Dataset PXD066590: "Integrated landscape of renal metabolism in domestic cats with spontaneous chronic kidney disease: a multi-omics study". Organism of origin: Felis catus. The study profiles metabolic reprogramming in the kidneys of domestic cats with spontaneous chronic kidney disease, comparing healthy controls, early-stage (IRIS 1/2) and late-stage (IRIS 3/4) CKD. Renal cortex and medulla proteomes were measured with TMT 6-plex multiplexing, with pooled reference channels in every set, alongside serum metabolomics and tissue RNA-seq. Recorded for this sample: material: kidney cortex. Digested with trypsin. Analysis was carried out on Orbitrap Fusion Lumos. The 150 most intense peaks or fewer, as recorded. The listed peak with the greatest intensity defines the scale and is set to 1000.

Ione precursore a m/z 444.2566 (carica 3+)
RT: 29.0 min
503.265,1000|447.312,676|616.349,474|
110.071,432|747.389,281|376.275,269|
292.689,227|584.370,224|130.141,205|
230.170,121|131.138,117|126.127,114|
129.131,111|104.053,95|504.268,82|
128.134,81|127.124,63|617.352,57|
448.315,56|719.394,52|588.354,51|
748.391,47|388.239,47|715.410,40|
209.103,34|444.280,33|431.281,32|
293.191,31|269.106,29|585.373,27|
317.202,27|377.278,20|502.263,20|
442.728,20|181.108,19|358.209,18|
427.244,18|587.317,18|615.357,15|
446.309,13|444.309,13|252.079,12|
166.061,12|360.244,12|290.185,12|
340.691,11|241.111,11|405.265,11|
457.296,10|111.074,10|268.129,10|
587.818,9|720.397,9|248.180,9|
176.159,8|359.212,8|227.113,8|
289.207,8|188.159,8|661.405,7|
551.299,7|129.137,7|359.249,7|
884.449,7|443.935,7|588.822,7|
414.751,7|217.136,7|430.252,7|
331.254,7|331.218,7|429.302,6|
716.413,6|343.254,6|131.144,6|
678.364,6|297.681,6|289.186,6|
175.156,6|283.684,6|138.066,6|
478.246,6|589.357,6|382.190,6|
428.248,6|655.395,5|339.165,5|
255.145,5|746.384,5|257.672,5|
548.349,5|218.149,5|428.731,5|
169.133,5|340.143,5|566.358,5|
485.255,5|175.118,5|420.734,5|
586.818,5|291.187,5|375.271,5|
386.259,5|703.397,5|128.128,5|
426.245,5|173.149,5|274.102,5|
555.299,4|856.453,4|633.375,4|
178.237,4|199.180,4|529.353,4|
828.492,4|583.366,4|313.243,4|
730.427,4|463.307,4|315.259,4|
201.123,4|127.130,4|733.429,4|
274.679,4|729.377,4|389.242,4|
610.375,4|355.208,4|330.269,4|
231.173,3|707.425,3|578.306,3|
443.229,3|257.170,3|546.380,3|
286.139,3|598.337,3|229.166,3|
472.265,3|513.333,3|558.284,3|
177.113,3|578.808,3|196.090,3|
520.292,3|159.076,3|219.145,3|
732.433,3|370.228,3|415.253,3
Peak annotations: 376.275 y1 +K(+229.16), 447.312 y2 +A, 584.370 y3 +H, 292.689 y3++, 715.410 y4 +M, 358.209 y4++, 828.492 y5 +I, 414.751 y5++, 472.265 y6++ +D, 317.202 b1 +(+229.16)-S, 388.239 b2 +A, 503.265 b3 +D, 616.349 b4 +I, 747.389 b5 +M, 884.449 b6 +H, 478.246 b7++ +A, 359.249 y1-NH3, 429.302 y2-H2O, 566.358 y3-H2O, 370.228 b2-H2O, 485.255 b3-H2O, 598.337 b4-H2O, 729.377 b5-H2O, 289.207 a1, 360.244 a2, 588.354 a4, 719.394 a5, 856.453 a6, 181.108 internal HA-CO, 209.103 internal HA, 241.111 internal MH-CO, 269.106 internal MH, 340.143 internal MHA, 382.190 internal IMH, 104.053 immonium M, 110.071 immonium H, 230.170 whole tag, 126.127 reporter, 127.124 reporter, 127.130 reporter, 128.128 reporter, 128.134 reporter, 129.131 reporter, 129.137 reporter, 130.141 reporter, 131.138 reporter, 131.144 reporter, 111.074 immonium H 13C, 231.173 whole tag 13C, 293.191 y3++ 13C, 377.278 y1 13C, 389.242 b2 13C, 415.253 y5++ 13C, 448.315 y2 13C, 504.268 b3 13C, 585.373 y3 13C, 589.357 a4 13C, 617.352 b4 13C, 716.413 y4 13C, 720.397 a5 13C, 748.391 b5 13C
Match: (+229.16)-SADIMHAK(+229.16) [very strong, 99%]
Modified residues: a TMT 6/10/11-plex tag on the N-terminus and a TMT 6/10/11-plex tag on K8
Monoisotopic mass: 1329.7481 Da
Share of listed intensity explained: 89%
Precursor neutral mass: 1329.748 Da
Order not fixed by the main ion series: none